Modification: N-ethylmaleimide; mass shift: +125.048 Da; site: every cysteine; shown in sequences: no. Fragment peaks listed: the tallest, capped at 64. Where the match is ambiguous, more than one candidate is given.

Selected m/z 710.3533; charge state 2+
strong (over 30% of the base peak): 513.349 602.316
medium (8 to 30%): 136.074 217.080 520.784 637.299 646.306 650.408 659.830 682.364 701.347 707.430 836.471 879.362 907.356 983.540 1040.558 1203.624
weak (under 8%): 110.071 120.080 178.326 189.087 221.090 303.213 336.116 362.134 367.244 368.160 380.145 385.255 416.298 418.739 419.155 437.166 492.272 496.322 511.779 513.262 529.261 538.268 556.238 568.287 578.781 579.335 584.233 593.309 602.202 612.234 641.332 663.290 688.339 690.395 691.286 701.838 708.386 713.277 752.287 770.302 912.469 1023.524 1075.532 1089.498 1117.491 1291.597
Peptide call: TDYGFEGHPLRK - 99%
PTMs: none; Molecular formula: C64H94N18O19; Calculated mass: 1418.6943 Da; Precursor error: -1.6 ppm; Bond coverage: 11 of 11; Neutral mass: 1418.692 Da; Order taken from the database: none
Ions assigned: 110.071 imm H | 120.080 imm F | 136.074 imm Y | 189.087 a2 | 217.080 b2 | 221.090 int(YG) | 303.213 y2 | 336.116 int(DYG) | 362.134 b3-18 | 367.244 int(PLR) | 368.160 int(YGF) | 380.145 b3 | 416.298 y3 | 418.739 y7^2+ | 419.155 b4-18 | 437.166 b4 | 492.272 y8^2+ | 496.322 y4-17 | 511.779 y9-18^2+ | 513.349 y4 | 520.784 y9^2+ | 556.238 a5 | 584.233 b5 | 593.309 y10-18^2+ | 602.316 y10^2+ | 637.299 b11^2+ | 650.408 y5 | 659.830 y11^2+ | 701.347 prec-18^2+ | 701.838 prec-17^2+ | 707.430 y6 | 713.277 b6 | 752.287 b7-18 | 770.302 b7 | 836.471 y7 | 879.362 a8 | 907.356 b8 | 983.540 y8 | 1040.558 y9 | 1089.498 a10 | 1117.491 b10 | 1203.624 y10

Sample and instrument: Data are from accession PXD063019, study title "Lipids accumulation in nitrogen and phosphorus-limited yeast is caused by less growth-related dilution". Species listed for the study: Yarrowia lipolytica and Rhodotorula toruloides. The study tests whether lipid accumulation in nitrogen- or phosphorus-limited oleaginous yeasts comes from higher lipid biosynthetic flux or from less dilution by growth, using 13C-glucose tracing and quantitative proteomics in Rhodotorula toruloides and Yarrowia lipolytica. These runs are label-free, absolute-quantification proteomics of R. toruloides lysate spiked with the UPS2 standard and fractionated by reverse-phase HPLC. enzyme=trypsin. Ion dissociation was performed by HCD.